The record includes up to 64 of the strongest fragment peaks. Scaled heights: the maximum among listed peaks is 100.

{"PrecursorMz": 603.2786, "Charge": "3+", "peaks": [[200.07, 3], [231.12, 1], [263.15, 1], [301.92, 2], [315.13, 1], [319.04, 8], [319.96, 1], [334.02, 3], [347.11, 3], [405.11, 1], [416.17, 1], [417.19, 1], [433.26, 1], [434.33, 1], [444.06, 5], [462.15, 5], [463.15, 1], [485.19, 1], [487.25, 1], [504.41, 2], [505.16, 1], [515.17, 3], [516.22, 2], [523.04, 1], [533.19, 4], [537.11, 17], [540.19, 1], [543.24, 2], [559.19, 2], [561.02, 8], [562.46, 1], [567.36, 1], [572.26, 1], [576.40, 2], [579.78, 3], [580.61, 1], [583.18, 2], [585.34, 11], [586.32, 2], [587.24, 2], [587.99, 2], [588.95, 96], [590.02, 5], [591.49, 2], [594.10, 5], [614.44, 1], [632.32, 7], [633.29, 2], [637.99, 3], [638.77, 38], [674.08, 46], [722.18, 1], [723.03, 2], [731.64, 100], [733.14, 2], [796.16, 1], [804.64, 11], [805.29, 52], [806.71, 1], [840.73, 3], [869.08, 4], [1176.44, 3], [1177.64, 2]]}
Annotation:
200.07: b3
319.04: a4
347.11: b4
462.15: b5
463.15: b5 isotope
515.17: b6-H2O
533.19: b6
537.11: y14 3+
561.02: y15 3+
588.95: y10 2+
632.32: b7
633.29: b7 isotope
638.77: y11 2+
674.08: y12 2+
731.64: y13 2+
805.29: y14 2+
869.08: y16 2+
1176.44: y10
1177.64: y10 isotope
Top candidate: AGAFDAVPC[+71.0371]YHWSAGGK
Posterior probability: 70%
Could also be: other, 30%
Measured neutral mass: 1806.814 Da

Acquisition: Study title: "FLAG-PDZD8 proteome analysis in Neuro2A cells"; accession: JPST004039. organism=Mus musculus. The sample: strain: Neuro2A; material: cells; extract: anti-FLAG immunoprecipitate. Proteolytic enzyme: trypsin. Spectrometer: LTQ Orbitrap. Fragment masses are of low resolution, good to about 0.5 m/z.